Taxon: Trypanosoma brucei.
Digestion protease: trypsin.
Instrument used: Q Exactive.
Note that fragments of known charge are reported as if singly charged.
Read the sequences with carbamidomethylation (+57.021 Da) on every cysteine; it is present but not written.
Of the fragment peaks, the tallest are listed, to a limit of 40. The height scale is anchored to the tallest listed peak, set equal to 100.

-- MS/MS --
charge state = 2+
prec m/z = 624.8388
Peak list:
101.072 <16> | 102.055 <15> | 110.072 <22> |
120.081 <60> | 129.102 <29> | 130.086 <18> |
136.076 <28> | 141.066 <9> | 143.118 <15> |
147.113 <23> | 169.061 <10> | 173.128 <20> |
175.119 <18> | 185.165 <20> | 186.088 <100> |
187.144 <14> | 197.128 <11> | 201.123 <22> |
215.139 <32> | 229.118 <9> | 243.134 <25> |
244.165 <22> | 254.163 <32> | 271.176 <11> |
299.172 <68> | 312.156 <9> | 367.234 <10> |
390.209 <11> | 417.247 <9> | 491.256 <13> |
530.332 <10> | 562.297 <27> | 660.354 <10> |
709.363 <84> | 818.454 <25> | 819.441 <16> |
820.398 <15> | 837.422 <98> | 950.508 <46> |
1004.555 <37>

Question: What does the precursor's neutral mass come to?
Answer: The value is 1247.663 Da, the product of (m/z − 1.00728) and 2.

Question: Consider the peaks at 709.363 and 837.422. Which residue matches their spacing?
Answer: Spacing 128.059 -> glutamine (Q), residue mass 128.059.

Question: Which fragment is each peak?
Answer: 175.119: y1 +R | 390.209: y4 +GAS | 491.256: y5 +T | 562.297: y6 +A | 709.363: y7 +F | 837.422: y8 +Q | 950.508: y9 +L | 186.088: b2 +AN | 299.172: b3 +L | 820.398: y8-NH3 | 169.061: b2-NH3 | 271.176: a3 | 101.072: imm(Q) | 120.081: imm(F)

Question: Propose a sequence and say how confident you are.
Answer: ANLLQFATGASR, 99%